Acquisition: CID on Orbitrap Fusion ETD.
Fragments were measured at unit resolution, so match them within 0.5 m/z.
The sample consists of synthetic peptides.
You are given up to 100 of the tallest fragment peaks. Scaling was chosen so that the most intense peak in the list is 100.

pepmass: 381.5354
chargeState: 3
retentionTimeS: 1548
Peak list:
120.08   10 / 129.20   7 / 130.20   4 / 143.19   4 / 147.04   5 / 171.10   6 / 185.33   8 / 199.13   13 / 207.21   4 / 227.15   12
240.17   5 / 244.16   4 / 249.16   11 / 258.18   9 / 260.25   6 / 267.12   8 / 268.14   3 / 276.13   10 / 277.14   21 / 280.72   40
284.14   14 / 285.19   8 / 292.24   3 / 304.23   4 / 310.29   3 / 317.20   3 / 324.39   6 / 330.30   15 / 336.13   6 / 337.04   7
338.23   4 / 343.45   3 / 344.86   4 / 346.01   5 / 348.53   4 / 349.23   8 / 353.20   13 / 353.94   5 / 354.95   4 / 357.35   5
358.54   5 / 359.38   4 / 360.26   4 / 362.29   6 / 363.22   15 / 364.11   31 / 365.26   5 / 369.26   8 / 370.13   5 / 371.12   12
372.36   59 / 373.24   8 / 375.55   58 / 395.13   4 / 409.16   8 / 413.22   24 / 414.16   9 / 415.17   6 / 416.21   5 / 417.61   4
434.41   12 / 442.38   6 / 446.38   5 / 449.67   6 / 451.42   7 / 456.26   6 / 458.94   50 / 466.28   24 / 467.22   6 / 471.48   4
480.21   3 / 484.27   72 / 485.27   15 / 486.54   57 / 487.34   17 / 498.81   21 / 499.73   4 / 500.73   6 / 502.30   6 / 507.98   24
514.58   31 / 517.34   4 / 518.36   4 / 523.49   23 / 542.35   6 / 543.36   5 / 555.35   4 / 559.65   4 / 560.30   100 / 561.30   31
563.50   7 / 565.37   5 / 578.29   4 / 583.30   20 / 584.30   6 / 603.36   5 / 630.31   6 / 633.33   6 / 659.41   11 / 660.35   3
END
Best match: PEGSLVFHEK 99%
Modified residues: none; Elemental formula: C52H79N13O16; Calculated mass: 1141.5768 Da; Precursor mass error: +6.6 ppm; Matched intensity: 52%; Measured neutral mass: 1141.584 Da; Stretches of unproven order: none
Identified fragments: 120.08 = Imm-F, 147.04 = y1, 199.13 = a2, 227.15 = b2, 258.18 = y2-H2O or y6(3+), 276.13 = y2, 280.72 = y4(2+), 284.14 = b3, 330.30 = y5(2+), 353.20 = b4-H2O, 371.12 = b4, 375.55 = precursor-H2O(3+), 413.22 = y3, 414.16 = y3 M+1, 434.41 = b8(2+), 458.94 = y8(2+), 466.28 = b5-H2O, 467.22 = b5-H2O M+1, 484.27 = b5, 485.27 = b5 M+1, 498.81 = b9(2+), 523.49 = y9(2+), 560.30 = y4, 561.30 = y4 M+1, 583.30 = b6, 584.30 = b6 M+1, 659.41 = y5, 660.35 = y5 M+1